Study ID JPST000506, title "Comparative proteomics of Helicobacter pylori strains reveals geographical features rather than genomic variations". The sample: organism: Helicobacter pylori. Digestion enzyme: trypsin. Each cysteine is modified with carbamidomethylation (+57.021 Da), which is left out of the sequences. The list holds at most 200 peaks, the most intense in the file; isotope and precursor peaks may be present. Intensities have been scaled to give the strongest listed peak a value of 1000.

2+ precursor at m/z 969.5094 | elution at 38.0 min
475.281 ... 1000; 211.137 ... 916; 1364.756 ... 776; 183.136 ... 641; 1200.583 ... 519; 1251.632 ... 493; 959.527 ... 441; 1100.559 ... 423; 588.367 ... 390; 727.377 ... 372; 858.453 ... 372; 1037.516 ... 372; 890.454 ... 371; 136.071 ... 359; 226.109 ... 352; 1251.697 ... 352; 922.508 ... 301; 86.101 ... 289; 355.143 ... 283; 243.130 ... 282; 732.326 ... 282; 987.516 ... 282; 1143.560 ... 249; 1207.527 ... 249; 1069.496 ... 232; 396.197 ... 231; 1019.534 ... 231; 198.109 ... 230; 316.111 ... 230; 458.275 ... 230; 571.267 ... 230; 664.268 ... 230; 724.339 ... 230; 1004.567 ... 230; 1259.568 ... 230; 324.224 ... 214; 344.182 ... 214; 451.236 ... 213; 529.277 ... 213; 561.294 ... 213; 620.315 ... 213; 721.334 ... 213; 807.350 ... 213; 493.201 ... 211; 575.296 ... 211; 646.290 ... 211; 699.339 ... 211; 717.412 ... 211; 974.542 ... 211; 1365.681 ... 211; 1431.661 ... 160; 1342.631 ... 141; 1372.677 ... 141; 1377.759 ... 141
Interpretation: EAYPILYEELEILQSK
Confidence: 0.90
Elemental formula: C90H140N18O29
Monoisotopic mass: 1937.0034 Da
Intensity explained: 17%
Bond coverage: 5 of 15
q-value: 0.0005
Observed mass: 1937.004 Da
Fragment ions:
y4+	475.281
y10+	1251.632
y8+	959.527
y5+	588.367
imm. Y	136.071
y6+	717.412